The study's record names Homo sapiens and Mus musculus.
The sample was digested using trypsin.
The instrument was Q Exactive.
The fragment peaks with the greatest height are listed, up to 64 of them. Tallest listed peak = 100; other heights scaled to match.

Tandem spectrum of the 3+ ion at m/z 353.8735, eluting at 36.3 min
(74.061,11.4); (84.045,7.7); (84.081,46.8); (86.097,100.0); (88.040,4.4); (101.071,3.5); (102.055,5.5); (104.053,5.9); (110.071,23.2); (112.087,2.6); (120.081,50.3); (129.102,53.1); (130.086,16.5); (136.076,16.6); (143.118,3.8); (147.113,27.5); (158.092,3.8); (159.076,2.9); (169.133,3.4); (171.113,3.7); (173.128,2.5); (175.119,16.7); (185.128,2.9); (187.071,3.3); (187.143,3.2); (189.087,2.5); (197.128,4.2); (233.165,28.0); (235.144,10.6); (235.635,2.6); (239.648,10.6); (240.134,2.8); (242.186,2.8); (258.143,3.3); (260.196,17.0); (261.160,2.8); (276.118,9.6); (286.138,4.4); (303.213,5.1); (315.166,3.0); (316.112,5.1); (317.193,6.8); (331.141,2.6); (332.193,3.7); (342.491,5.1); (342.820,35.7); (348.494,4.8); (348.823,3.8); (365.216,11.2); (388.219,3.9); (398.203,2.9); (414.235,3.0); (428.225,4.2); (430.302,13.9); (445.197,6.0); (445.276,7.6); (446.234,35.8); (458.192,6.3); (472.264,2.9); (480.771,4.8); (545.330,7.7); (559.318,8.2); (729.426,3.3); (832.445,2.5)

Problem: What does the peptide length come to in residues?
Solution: Residue count: 10.

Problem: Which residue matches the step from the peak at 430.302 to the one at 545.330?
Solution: Taking the difference yields 115.028, in agreement with asparagine (N) with deamidation, residue mass 115.027.

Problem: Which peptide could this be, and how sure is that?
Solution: {"VKADTN[Deamidated]GIIK": 0.99}

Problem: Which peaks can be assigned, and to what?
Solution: {"86.097": "L/I immonium", "129.102": "y1-H2O", "84.081": "K-NH3 immonium", "147.113": "y1", "260.196": "y2", "130.086": "y1-NH3", "430.302": "y4", "74.061": "y1 2+", "545.330": "y5", "480.771": "y9 2+", "88.040": "D immonium", "286.138": "internal N[Deamidated]GI", "258.143": "b5 2+", "187.143": "y3 2+", "315.166": "internal KAD", "414.235": "b4", "472.264": "y9-NH3 2+", "242.186": "y2-H2O", "832.445": "y8"}

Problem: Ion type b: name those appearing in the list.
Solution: b4 and b5.